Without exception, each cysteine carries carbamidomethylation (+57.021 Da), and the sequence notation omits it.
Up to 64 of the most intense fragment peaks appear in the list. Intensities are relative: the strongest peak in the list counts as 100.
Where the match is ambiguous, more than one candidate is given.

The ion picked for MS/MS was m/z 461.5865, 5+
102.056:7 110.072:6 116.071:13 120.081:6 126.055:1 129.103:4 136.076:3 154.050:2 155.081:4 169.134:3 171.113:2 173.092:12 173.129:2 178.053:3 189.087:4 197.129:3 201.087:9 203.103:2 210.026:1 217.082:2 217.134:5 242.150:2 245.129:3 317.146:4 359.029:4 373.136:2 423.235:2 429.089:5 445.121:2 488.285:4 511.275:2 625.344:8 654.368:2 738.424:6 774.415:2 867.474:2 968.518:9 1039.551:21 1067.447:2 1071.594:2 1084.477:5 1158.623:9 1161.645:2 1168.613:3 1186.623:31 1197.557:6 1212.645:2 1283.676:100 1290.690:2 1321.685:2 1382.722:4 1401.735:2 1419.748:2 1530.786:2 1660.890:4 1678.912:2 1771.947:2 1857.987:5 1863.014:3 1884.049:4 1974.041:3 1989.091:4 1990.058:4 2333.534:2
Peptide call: no peptide assigned

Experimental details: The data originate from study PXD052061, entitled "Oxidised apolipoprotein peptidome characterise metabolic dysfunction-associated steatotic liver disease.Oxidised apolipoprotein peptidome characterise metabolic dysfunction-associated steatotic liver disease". Source species: Homo sapiens. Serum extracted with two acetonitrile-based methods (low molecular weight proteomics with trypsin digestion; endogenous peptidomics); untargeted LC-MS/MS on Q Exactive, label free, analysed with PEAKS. Sample conditions: material: serum. The samples were not digested with a protease. What were the spectra measured on? Q Exactive.